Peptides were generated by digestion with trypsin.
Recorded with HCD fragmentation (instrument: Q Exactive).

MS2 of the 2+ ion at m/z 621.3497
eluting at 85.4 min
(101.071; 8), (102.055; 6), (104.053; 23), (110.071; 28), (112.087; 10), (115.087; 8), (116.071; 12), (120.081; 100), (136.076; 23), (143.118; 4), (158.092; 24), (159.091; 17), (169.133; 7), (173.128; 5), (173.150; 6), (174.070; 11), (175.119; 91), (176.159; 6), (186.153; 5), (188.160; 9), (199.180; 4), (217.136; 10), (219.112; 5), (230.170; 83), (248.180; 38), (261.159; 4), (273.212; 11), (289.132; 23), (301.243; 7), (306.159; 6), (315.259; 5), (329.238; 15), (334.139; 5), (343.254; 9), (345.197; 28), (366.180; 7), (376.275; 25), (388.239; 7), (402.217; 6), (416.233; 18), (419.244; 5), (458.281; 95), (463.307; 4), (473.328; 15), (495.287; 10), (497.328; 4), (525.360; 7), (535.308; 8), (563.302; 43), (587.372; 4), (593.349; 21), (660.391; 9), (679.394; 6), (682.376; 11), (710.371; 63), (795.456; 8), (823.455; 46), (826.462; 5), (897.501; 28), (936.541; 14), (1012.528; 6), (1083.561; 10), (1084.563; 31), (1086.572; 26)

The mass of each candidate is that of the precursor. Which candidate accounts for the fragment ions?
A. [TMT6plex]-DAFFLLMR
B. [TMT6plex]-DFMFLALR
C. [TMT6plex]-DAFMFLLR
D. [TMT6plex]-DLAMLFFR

Option A. Matching the b and y ions to the spectrum gives 12 for A, 3 for B, 7 for C and 4 for D.

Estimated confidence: 99%
Peak identities: 104.05 Imm-M, 112.09 Imm-R-NH3, 120.08 Imm-F, 158.09 y1-NH3+, 175.12 y1+, 219.11 int AF, 230.17 intact tag, 261.16 int FL, 289.13 y2-NH3+, 306.16 y2+, 345.20 b1+, 366.18 int AFF, 388.24 a2+, 402.22 y3-NH3+, 416.23 b2+, 419.24 y3+, 535.31 a3+, 563.30 b3+, 679.39 y5+, 682.38 a4+, 710.37 b4+, 795.46 a5+, 823.46 b5+, 826.46 y6+, 897.50 y7+, 936.54 b6+